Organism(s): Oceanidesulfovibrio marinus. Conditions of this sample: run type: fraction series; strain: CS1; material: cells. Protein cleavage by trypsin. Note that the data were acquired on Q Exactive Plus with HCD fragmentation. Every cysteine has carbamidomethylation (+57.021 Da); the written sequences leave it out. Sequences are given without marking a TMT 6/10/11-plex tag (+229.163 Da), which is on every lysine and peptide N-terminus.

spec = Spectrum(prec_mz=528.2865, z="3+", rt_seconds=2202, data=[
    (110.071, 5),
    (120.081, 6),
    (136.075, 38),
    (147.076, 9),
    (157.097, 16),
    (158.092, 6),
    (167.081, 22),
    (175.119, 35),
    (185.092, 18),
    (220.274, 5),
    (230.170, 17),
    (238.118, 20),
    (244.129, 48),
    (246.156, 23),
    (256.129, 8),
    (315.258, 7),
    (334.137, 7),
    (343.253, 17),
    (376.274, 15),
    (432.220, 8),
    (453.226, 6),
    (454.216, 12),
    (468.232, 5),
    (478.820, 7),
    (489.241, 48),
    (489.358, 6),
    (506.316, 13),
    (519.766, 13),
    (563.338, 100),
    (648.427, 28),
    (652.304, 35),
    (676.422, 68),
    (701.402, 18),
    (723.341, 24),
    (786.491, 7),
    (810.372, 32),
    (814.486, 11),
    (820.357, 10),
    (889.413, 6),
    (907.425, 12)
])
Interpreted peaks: {"immonium Y": 136.075, "internal PS-CO": 157.097, "y1-NH3": 158.092, "internal PS-H2O": 167.081, "y1": 175.119, "internal PS": 185.092, "cleaved tag": 230.170, "internal PSA-H2O": 238.118, "y2": 246.156, "internal PSA": 256.129, "a1": 315.258, "b1": 343.253, "y4": 432.220, "y9++": 454.216, "y5": 489.241, "b2": 506.316, "b3": 563.338, "a4": 648.427, "y6": 652.304, "b4": 676.422, "y7": 723.341, "y8": 810.372, "y9-H2O": 889.413, "y9": 907.425}
Candidate sequences:
  LYGIPSAYGGEAR [near certain]
Modifications: only the fixed ones
Elemental formula: C69[13C]4H112N17[15N]O21
Monoisotopic mass: 1581.8354 Da
Share of listed intensity explained: 77%
Precursor neutral mass: 1581.838 Da